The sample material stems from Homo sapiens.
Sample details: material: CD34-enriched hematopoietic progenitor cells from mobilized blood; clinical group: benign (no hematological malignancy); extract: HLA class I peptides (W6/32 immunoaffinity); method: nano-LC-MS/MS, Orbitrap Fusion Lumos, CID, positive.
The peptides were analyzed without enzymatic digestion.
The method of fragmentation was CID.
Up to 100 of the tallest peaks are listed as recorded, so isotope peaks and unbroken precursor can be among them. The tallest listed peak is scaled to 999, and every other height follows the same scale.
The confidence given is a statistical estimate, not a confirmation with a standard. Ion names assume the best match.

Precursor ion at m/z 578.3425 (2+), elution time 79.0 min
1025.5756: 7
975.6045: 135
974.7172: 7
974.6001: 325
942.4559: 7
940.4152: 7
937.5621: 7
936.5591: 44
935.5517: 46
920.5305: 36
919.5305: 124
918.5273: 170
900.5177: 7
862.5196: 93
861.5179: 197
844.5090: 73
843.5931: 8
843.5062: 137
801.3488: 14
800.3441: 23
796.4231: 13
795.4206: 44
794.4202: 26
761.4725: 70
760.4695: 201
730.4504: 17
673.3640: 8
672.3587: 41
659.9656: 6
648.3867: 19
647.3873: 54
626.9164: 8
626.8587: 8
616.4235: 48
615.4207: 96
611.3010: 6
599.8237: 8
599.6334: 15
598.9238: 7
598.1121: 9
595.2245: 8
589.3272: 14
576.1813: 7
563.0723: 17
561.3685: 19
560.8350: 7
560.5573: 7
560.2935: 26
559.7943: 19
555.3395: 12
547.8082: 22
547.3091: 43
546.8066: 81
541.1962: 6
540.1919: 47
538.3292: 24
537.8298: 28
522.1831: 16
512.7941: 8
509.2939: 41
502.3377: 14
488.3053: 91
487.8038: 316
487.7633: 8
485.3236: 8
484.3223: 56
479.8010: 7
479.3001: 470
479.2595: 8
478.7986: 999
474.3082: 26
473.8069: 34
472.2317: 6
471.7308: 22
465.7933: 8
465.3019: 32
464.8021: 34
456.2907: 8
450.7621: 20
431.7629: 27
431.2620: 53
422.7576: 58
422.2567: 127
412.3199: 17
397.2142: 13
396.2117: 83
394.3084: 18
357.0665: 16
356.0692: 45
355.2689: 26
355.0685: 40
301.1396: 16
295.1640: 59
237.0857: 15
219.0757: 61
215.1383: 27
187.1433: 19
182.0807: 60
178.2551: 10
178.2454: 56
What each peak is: y1 (182.0807), y2 (295.1640), y3 (396.2117), y4 (509.2939), y5 (672.3587), b4 (484.3223), b5 (647.3873), b6 (760.4695), b7 (861.5179), b7²⁺ (431.2620), b8 (974.6001), b8²⁺ (487.8038), b7-H2O (843.5062), b7-H2O²⁺ (422.2567), b8-H2O²⁺ (478.7986), int. TL-CO (187.1433), int. TL (215.1383), y3 13C (397.2142), b7-H2O²⁺ 13C (422.7576), b7²⁺ 13C (431.7629), b8-H2O²⁺ 13C (479.3001), b8-H2O²⁺ 13C2 (479.8010), b4 13C (485.3236), b8²⁺ 13C (488.3053), b5 13C (648.3867), y5 13C (673.3640), b6 13C (761.4725), b7-H2O 13C (844.5090), b7 13C (862.5196), b8 13C (975.6045)
Leading candidate: RTLIYITLY, firm
Modified residues: none
Precursor error: +0.4 ppm
Backbone bonds with an ion: 5 of 8
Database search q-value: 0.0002
Source protein: Actin-related protein 2/3 complex subunit 3 (ARPC3, O15145)
Protein positions: 66-74
Organism: Homo sapiens
Order not fixed by the main ion series: R1-I4